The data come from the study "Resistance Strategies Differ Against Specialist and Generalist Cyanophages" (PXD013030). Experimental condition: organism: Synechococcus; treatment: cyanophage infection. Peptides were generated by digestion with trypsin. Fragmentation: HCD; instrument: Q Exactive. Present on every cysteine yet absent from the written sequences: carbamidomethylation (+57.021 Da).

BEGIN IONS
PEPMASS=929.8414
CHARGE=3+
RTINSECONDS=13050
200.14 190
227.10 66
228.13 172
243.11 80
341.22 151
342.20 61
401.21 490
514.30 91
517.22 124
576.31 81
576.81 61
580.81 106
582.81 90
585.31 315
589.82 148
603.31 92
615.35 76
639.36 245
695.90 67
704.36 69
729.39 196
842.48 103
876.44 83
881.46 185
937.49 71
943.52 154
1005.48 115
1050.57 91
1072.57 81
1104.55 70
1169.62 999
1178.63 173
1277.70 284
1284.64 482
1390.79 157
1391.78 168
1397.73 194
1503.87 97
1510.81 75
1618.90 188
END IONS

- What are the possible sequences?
    NLIGAFHQPSLVLIDPETLNTLPER	99%

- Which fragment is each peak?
  - a2, 200.14
- int PE, 227.10
- b2, 228.13
- b3, 341.22
- y3, 401.21
- y4, 514.30
- b11-18^2, 580.81
- y10^2, 585.31
- b11^2, 589.82
- y5, 615.35
- b12^2, 639.36
- b13^2, 695.90
- y6, 729.39
- y7, 842.48
- b8, 881.46
- y8, 943.52
- y9, 1072.57
- y10, 1169.62
- b11, 1178.63
- b12, 1277.70
- y11, 1284.64
- b13, 1390.79
- b13 isotope, 1391.78
- y12, 1397.73
- b14, 1503.87
- y13, 1510.81
- b15, 1618.90

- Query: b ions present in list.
  b2, b3, b8, b11, b12, b13, b14 and b15.

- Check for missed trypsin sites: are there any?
  Zero missed sites.

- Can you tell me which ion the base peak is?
  m/z 1169.62 is assigned as y10, that is, the last 10 residues (PETLNTLPER), charge 1+.

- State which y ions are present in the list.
  y3, y4, y5, y6, y7, y8, y9, y10, y11, y12 and y13.